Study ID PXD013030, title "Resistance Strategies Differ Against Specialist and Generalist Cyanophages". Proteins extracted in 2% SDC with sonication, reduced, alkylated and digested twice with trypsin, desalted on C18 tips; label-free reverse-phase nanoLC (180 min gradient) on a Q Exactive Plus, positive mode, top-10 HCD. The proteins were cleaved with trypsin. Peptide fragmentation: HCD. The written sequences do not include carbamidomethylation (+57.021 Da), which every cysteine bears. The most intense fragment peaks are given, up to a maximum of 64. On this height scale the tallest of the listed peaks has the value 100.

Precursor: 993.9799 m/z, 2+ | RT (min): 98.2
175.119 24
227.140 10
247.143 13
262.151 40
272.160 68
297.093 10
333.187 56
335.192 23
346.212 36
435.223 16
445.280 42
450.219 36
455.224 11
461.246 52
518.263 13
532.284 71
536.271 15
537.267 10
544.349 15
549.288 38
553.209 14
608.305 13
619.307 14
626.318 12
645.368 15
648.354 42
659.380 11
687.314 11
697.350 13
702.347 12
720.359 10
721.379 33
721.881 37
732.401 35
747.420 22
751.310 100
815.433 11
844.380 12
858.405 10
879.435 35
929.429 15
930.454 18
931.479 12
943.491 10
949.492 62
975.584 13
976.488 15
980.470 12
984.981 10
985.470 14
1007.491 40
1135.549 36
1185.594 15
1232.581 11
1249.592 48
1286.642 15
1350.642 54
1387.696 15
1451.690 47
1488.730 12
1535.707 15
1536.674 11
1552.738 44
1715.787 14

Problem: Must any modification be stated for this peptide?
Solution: Yes. Modification(s): oxidation on M11.

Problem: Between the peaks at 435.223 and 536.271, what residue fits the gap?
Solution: The match is threonine (T): gap 101.048, residue mass 101.048.

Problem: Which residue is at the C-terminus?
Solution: Arginine [R].

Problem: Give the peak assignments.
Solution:
175.119	y1
262.151	y2
272.160	b3
333.187	y3
435.223	b4
461.246	y4
518.263	b5-H2O
532.284	y5
536.271	b5
619.307	b6-H2O
645.368	y6
720.359	b7-H2O
732.401	y7
815.433	y8-CH4SO
858.405	y15(2+)
879.435	y8
943.491	y9-CH4SO
980.470	b9
984.981	precursor-H2O(2+)
985.470	precursor-NH3(2+)
1007.491	y9
1135.549	y10
1185.594	y11-CH4SO
1249.592	y11
1286.642	y12-CH4SO
1350.642	y12
1387.696	y13-CH4SO
1451.690	y13
1488.730	y14-CH4SO
1535.707	y14-NH3
1552.738	y14
1715.787	y15

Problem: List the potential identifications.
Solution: {"SAIYTTTNQQM[+15.9949]SLAQASR": 0.99}

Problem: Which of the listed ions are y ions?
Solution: y1, y2, y3, y4, y5, y6, y7, y8, y9, y10, y11, y12, y13, y14 and y15.